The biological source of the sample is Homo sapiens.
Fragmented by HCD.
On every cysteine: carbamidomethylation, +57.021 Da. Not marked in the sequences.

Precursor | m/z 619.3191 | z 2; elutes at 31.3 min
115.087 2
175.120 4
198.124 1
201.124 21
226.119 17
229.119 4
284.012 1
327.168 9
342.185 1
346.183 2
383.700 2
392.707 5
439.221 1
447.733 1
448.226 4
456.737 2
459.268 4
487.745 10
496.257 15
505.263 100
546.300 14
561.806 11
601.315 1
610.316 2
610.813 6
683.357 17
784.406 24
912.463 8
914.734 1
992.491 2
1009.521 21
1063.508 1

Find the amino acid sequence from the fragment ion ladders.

The precursor, m/z 619.3191 with charge state 2+, has neutral mass 1236.624 Da.

y ions: C-terminus first, starting mass water plus a proton (19.018):
y1 175.120: +156.102 = R
y3 346.183: +171.063 = a gap that could be G + N
y4 459.268: +113.085 = L/I
y5 546.300: +87.032 = S
y6 683.357: +137.057 = H
y7 784.406: +101.049 = T
y8 912.463: +128.057 = Q
y9 1009.521: +97.058 = P
End of the y ladder to MH+: 228.11 = a gap that could be D + L/I, or E + V, or M + P

b ladder (N-terminus first), start = proton (1.007):
b2 229.119: +228.112 = a gap that could be D + L/I, or E + V, or M + P
b(n) 1063.508: +834.389 = a gap, left open
From the final b ion to the whole peptide (MH+ minus water): 156.11 = R

Putting the steps together: [228.112]PQTHSL[171.063]R. This is not a full sequence. Mass does not tell L from I, so L stands for either.

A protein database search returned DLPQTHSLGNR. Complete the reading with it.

228.112 = DL (calculated 228.111)
171.063 = GN (calculated 171.064)
Calculated mass 1236.621 Da; observed 1236.624 Da.

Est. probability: 0.99
Fragment ions: 175.12 (y1+), 346.18 (y3+), 459.27 (y4+), 546.30 (y5+), 683.36 (y6+), 342.19 (y6++), 784.41 (y7+), 392.71 (y7++), 912.46 (y8+), 456.74 (y8++), 1009.52 (y9+), 505.26 (y9++), 561.81 (y10++), 229.12 (b2+), 1063.51 (b10+), 383.70 (y7-H2O++), 447.73 (y8-H2O++), 448.23 (y8-NH3++), 992.49 (y9-NH3+), 496.26 (y9-H2O++), 201.12 (a2+), 610.32 (precursor-H2O++), 610.81 (precursor-NH3++), 198.12 (internal PQ-CO), 226.12 (internal PQ), 327.17 (internal PQT)